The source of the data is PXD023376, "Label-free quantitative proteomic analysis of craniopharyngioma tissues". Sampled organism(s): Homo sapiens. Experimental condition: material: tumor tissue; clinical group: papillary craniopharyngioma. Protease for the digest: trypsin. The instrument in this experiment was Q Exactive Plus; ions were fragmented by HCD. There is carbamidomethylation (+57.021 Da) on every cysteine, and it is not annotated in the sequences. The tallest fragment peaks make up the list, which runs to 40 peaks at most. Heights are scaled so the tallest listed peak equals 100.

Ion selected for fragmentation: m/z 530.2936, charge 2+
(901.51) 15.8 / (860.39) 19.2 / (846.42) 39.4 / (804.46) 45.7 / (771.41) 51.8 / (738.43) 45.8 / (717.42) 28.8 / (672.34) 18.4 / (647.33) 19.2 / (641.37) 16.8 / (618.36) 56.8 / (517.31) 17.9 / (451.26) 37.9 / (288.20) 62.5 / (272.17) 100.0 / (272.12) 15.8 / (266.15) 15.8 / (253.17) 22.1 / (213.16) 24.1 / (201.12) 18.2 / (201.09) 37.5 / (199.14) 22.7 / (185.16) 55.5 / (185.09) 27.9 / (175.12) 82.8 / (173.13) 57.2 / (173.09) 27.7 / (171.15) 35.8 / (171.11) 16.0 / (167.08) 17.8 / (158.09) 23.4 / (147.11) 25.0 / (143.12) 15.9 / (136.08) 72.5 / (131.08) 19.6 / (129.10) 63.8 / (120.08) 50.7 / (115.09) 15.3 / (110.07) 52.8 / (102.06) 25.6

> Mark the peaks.
175.12 = y1+; 288.20 = y2+; 618.36 = y6+; 804.46 = y8+; 451.26 = y9++; 717.42 = y7+; 158.09 = y1-NH3+; 131.08 = a2+; 517.31 = y5+; 901.51 = y9+

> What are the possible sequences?
SAPSVTSAALR - near certain, 99%

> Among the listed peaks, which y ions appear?
y1, y2, y5, y6, y7, y8 and y9.

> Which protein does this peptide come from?
Aflatoxin B1 aldehyde reductase member 2 (AKR7A2, O43488), residues 287 to 297.

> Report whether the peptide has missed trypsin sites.
No site was missed.

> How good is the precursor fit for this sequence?
m/z (calc) = 530.2933; error = +0.6 ppm.